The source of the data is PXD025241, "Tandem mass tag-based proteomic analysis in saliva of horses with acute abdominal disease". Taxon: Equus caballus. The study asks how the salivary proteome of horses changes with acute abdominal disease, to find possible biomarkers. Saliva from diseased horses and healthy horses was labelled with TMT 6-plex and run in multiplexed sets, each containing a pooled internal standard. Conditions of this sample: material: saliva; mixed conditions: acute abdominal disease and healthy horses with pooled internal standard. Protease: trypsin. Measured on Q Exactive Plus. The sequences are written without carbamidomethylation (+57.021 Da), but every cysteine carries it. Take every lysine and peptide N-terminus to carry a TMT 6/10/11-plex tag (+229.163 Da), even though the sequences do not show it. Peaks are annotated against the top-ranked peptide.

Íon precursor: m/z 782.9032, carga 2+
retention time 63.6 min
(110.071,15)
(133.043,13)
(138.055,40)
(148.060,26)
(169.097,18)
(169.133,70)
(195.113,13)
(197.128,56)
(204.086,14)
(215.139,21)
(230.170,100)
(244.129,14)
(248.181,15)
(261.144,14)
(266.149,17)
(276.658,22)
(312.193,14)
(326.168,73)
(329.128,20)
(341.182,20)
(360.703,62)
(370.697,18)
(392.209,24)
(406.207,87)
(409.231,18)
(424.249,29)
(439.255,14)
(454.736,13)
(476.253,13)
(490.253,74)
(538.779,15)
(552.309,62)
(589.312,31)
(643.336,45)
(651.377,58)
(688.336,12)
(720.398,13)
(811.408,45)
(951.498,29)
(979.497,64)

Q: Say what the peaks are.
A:
* 230.170 = whole tag
* 490.253 = b(7)++
* 326.168 = int PVE
* 979.497 = b(7)
* 552.309 = b(3)
* 651.377 = b(4)
* 811.408 = b(5)
* 951.498 = a(7)
* 424.249 = b(2)
* 148.060 = y(1)
* 329.128 = int CPA
* 266.149 = int PAP
* 538.779 = b(8)++
* 110.071 = imm. H
* 439.255 = int PVEI
* 261.144 = y(2)
* 133.043 = imm. C(cam)
* 454.736 = b(6)++

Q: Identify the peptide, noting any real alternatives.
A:
  GHQVCPAPVEIE: 0.99

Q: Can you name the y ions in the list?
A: y1 and y2.